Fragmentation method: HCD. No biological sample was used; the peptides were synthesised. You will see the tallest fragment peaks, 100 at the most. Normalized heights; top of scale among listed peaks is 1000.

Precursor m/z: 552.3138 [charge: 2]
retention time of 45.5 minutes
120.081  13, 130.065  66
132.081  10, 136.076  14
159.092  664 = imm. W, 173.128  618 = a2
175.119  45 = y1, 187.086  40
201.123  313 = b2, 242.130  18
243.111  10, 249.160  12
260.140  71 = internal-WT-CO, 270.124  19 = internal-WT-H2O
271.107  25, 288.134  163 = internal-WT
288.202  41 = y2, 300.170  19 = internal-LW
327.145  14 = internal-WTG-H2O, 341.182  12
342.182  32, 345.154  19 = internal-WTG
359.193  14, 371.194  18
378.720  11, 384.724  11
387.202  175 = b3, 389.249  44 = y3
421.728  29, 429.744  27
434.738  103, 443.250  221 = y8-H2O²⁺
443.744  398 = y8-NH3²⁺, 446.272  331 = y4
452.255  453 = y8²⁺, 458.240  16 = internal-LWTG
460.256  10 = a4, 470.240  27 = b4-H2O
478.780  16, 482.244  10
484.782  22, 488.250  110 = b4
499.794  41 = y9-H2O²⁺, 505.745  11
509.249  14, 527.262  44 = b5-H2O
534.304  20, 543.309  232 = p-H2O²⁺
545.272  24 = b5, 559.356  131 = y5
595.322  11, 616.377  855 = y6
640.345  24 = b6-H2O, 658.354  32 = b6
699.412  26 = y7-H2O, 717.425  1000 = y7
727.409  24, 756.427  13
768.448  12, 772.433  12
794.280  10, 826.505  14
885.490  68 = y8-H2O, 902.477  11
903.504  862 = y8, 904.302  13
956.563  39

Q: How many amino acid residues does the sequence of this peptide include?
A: The peptide has 10 residues.

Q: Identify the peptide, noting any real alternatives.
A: {"SLWTGLGTIR": "high"}

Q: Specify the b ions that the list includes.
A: b2, b3, b4, b5 and b6.